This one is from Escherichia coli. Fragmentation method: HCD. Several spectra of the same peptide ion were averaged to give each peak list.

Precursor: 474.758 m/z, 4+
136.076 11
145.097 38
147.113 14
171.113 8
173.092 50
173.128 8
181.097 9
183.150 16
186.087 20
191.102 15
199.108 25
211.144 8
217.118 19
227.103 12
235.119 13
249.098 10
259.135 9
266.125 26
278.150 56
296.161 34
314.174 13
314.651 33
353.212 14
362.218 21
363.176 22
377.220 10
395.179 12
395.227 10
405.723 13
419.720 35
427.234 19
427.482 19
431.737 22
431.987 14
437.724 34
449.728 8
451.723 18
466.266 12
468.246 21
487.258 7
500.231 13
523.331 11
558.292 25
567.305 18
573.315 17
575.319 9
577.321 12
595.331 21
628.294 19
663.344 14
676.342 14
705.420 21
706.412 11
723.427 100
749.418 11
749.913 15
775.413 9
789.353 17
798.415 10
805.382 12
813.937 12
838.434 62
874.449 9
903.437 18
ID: ATPEGARDYLVPSRVHK
Estimated confidence: probable, 90%
PTMs: none; Formula: C83H134N26O25; Share of listed intensity explained: 31%; Cleavages seen: 5 of 16; Organism: Escherichia coli; Order not shown by the fragments: A1-T2, G5-V11, P12-H16
Peak labels: immonium Y 136.076, a2 145.097, y1 147.113, b2 173.092, y6-H2O 2+ 353.212, y6 2+ 362.218, y15 4+ 431.737, y15 4+ M+1 431.987, y15 3+ 575.319, int. PSRVH 577.321, y6-H2O 705.420, y6-H2O M+1 706.412, y6 723.427, y13 2+ 749.418, y13 2+ M+1 749.913, b15-NH3 2+ 798.415, y14 2+ 813.937